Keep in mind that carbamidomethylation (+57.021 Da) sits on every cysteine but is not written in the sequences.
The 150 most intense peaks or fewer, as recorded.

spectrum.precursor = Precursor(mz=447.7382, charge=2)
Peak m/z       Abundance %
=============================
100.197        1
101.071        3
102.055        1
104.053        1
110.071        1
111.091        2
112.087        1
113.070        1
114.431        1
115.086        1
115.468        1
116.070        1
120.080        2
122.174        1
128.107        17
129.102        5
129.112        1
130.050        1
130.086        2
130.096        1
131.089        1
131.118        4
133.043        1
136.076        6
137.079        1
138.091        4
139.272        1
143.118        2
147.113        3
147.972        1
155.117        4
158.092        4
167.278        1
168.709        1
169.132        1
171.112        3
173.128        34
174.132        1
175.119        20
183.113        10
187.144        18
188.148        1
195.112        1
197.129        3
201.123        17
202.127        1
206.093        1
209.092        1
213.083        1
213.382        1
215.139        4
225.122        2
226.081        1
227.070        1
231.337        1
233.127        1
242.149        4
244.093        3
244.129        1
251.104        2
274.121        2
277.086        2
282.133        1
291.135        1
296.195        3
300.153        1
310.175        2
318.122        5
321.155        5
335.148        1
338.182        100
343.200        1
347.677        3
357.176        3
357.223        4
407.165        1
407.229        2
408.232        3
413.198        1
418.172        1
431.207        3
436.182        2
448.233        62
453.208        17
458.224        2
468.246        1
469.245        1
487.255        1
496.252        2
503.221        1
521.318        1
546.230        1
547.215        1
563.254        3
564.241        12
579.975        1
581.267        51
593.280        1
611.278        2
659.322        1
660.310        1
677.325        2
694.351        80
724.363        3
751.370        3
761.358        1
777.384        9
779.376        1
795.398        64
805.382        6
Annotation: 175.119 (y1 +R), 338.182 (y2 +Y), 453.208 (y3 +D), 581.267 (y4 +Q), 291.135 (y4²⁺), 694.351 (y5 +L), 347.677 (y5²⁺), 795.398 (y6 +T), 201.123 (b2 +VT), 158.092 (y1-NH3), 321.155 (y2-NH3), 436.182 (y3-NH3), 563.254 (y4-H2O), 564.241 (y4-NH3), 282.133 (y4-H2O²⁺), 677.325 (y5-NH3), 777.384 (y6-H2O), 183.113 (b2-H2O), 296.195 (b3-H2O), 173.128 (a2), 187.144 (int TL-CO), 197.129 (int TL-H2O), 215.139 (int TL), 242.149 (int LQ), 244.093 (int QD), 343.200 (int TLQ), 357.176 (int LQD), 458.224 (int TLQD), 101.071 (Q immonium), 112.087 (R-NH3 immonium), 129.112 (R immonium), 136.076 (Y immonium), 137.079 (Y immonium+i), 174.132 (a2+i), 188.148 (int TL-CO+i), 202.127 (b2+i)
Assignment: VTLQDYR (99%)
Modified residues: none
Elemental formula: C39H63N11O13
Mass error: +1.3 ppm
Explained intensity: 72%
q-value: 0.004

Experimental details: enzyme=trypsin. Spectra were acquired on Orbitrap Fusion Lumos.